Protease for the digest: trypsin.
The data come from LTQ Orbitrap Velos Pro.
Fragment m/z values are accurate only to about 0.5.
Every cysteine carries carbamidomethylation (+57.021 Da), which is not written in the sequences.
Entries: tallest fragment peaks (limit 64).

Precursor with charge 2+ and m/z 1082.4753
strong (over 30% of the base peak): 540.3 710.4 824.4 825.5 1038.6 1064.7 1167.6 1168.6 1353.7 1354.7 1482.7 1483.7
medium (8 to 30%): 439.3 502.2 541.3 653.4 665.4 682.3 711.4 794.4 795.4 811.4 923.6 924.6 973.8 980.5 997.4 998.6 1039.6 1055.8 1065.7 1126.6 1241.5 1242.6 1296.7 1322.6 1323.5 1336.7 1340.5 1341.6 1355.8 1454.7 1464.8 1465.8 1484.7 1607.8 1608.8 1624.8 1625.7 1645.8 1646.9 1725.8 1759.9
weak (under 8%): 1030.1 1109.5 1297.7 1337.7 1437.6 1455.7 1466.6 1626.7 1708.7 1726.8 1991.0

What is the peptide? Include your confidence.
AFDANYEGEEDVNGLTTYR
Reliability: near certain

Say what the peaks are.
y3	439.3
b5-NH3	502.2
y4	540.3
y4 isotope	541.3
y5	653.4
b6-NH3	665.4
b6	682.3
y6	710.4
y6 isotope	711.4
b7-NH3	794.4
b7-NH3 isotope	795.4
b7	811.4
y7	824.4
y7 isotope	825.5
y8	923.6
y8 isotope	924.6
b9-NH3	980.5
b9	997.4
b9 isotope	998.6
y9	1038.6
y9 isotope	1039.6
b10-NH3	1109.5
b10	1126.6
y10	1167.6
y10 isotope	1168.6
b11	1241.5
b11 isotope	1242.6
y11	1296.7
y11 isotope	1297.7
b12-H2O	1322.6
b12-NH3	1323.5
y12-NH3	1336.7
y12-NH3 isotope	1337.7
b12	1340.5
b12 isotope	1341.6
y12	1353.7
y12 isotope	1354.7
b13-NH3	1437.6
b13	1454.7
b13 isotope	1455.7
y13-H2O	1464.8
y13-H2O isotope	1465.8
y13	1482.7
y13 isotope	1483.7
b15	1624.8
b15 isotope	1625.7
y14	1645.8
y14 isotope	1646.9
b16-NH3	1708.7
b16	1725.8
b16 isotope	1726.8
y15	1759.9